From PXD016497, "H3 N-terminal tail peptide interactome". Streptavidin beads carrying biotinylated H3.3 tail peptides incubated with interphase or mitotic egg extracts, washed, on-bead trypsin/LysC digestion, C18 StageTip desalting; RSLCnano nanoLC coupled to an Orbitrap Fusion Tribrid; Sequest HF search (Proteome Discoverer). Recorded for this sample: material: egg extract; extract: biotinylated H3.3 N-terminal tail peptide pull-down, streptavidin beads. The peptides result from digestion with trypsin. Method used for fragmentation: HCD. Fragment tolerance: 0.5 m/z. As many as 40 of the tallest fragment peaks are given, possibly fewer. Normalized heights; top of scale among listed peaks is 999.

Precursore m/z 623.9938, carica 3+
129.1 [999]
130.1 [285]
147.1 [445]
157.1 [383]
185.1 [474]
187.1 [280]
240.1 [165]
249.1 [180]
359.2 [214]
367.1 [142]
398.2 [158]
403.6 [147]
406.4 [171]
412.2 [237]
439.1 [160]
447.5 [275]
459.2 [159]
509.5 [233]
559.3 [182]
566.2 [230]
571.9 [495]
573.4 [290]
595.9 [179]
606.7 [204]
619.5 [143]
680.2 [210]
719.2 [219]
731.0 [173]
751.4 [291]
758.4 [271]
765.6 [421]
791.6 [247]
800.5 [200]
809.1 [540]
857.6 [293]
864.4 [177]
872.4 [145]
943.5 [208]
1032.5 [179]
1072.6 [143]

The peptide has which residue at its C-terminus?
Arginine [R].

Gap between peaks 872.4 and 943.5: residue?
The peaks are 71.1 apart, matching alanine (A) with residue mass 71.0.

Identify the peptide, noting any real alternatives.
GVPSSLEKEANGQVDLAR (prob. 99%)

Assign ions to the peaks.
129.1 a2; 157.1 b2; 359.2 y3; 573.4 y5; 758.4 y7; 765.6 y14²⁺; 809.1 y15²⁺; 857.6 y16²⁺; 872.4 y8; 943.5 y9; 1072.6 y10

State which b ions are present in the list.
b2.